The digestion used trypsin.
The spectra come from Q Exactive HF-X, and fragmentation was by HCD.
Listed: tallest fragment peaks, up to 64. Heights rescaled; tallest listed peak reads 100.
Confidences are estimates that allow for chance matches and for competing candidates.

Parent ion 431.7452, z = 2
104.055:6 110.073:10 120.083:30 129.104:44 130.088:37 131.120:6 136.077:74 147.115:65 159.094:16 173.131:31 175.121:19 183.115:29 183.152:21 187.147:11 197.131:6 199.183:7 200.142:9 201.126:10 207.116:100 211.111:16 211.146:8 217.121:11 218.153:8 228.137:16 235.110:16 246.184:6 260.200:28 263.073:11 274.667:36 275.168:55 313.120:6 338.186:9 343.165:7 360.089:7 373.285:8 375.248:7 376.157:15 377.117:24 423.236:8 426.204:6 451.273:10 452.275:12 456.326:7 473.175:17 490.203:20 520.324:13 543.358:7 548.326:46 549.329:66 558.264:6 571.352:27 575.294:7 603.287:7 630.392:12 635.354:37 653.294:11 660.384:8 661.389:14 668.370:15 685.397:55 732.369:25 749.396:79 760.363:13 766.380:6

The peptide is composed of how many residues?
It has 7 residues.

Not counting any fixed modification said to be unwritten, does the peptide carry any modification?
Yes, the peptide is modified: oxidation on M4.

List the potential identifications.
- LNDM(ox)IIK | very strong

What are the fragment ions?
* 104.055 = imm(M)
* 129.104 = y1-H2O
* 130.088 = y1-NH3
* 147.115 = y1
* 200.142 = a2
* 211.111 = b2-NH3
* 228.137 = b2
* 260.200 = y2
* 343.165 = b3
* 373.285 = y3
* 376.157 = DM(ox)I internal
* 377.117 = NDM(ox) internal
* 423.236 = precursor-NH3^2
* 426.204 = b4-CH4SO
* 456.326 = y4-CH4SO
* 473.175 = b4-NH3
* 490.203 = b4
* 520.324 = y4
* 571.352 = y5-CH4SO
* 575.294 = a5
* 603.287 = b5
* 635.354 = y5
* 685.397 = y6-CH4SO
* 732.369 = y6-NH3
* 749.396 = y6

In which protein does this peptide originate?
Dihydroxyacetone kinase family protein (C122C_1902, A0ABP2B2N0, Leuconostoc gasicomitatum), residues 476 to 482 (shared; other genes: 1).

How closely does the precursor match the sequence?
The computed m/z is 431.7388; the error is therefore +14.9 ppm.